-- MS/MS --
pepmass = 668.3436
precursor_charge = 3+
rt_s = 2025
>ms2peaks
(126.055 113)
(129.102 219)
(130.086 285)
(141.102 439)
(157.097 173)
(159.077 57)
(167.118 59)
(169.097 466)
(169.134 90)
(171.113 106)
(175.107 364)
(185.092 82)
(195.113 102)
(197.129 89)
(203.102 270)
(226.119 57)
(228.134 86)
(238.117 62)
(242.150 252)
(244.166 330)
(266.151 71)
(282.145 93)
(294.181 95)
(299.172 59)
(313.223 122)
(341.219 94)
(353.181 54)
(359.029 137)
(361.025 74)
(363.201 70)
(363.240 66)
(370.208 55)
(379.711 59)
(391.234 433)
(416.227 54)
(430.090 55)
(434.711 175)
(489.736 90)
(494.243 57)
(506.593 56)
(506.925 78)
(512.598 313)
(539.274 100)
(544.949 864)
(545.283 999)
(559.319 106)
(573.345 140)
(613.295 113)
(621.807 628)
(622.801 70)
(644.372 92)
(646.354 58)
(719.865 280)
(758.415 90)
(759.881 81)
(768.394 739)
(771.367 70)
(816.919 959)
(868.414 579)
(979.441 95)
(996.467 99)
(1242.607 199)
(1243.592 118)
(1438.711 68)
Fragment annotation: y2 at 244.17; y6 at 644.37; y7 at 758.42; y7(2+) at 379.71; y9(2+) at 494.24; y12 at 1242.61; y12(2+) at 621.81; y14(2+) at 719.87; y15(2+) at 768.39; y16(2+) at 816.92; b2 at 203.10; y1-H2O at 129.10; y1-NH3 at 130.09; y12-NH3(2+) at 613.30; y15-NH3(2+) at 759.88; b2-H2O at 185.09; b3-H2O at 282.15; b4-H2O at 353.18; a2 at 175.11; internal-PAP at 266.15; internal-PPV at 294.18; internal-PAPP at 363.20; internal-PPPV at 391.23; internal-PAPPPV at 559.32
Candidates, best first:
* TTPAPPPVPSANDNASNKPK (0.99)
Mods: none
Chemical formula: C86H139N25O30
Monoisotopic mass: 2002.0120 Da
Error: -1.5 ppm
Matched intensity: 46%
Taxon: Mus musculus
Order taken from the database: P3-A4, P7-V8, P9-A11, N12-D13, A15-K18, P19-K20
Probable second peptide in the scan: VAAVQPPEEGPSR, charge 2, m/z 668.85; its peaks: b2 at 171.11; b3 at 242.15; b4 at 341.22; y4 at 416.23; y7 at 771.37; y8 at 868.41; y9 at 996.47

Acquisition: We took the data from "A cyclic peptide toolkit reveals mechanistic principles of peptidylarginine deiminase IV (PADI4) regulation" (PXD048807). The material is from Mus musculus. The study develops cyclic peptide modulators of the citrullinating enzyme PADI4. A biotinylated inert PADI4 binder (bio-PADI4_7) or its scrambled control was used to pull down PADI4 and its interacting proteins from mouse embryonic stem cells stably expressing human PADI4. The cells were grown in serum medium or in KSR/2i medium, which activates PADI4, in triplicate. Proteins were cut into peptides with trypsin. Recorded with HCD fragmentation (instrument: Q Exactive).